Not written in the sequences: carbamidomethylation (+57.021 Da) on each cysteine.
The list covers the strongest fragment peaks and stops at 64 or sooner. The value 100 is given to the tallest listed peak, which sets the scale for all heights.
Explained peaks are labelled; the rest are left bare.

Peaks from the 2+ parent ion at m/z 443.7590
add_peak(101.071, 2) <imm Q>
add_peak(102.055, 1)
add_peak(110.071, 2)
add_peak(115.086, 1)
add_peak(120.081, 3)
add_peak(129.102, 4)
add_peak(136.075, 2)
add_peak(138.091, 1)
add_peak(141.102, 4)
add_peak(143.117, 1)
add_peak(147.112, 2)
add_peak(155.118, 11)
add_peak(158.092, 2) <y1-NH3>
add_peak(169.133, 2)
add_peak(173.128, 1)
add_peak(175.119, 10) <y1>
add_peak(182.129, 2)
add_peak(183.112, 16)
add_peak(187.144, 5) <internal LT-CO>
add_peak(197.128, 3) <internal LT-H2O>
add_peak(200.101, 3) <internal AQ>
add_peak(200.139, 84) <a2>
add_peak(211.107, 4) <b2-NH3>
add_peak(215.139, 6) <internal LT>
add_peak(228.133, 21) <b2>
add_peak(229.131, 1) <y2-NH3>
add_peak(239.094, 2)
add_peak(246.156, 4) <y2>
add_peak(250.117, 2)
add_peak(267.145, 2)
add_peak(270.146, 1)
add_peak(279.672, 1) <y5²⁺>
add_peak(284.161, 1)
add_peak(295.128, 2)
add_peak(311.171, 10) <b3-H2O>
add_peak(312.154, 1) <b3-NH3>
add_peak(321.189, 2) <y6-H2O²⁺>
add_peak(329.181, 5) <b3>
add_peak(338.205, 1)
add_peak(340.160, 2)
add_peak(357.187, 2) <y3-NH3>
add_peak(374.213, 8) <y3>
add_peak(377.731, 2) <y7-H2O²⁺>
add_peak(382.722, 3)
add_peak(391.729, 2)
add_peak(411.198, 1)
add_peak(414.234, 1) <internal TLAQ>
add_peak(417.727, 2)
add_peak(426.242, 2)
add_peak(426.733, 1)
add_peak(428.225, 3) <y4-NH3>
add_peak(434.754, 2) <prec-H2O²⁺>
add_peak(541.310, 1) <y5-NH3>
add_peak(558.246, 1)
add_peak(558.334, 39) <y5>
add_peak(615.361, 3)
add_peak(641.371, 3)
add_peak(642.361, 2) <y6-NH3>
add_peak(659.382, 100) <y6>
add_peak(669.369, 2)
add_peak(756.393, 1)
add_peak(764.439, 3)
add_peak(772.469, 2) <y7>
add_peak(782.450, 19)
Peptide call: NLTLAQAR 0.99
Modifications: none; Formula: C37H67N13O12; Theoretical neutral mass: 885.5032 Da; Explained intensity: 75%; Bonds covered: 6 of 7; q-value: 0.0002; Neutral mass: 885.503 Da; Order not shown by the fragments: L4-A5

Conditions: The sample is from Marchantia polymorpha. Experimental condition: run type: fraction series; material: thallus with rhizoids; pooled conditions: Tak-1, Tak-2, Mpfer-1, Mpmri-1; extract: strong cation exchange fractionation; fraction: SCX fraction 8. The proteins underwent trypsin digestion. Precursors were fragmented using HCD; instrument: Q Exactive Plus.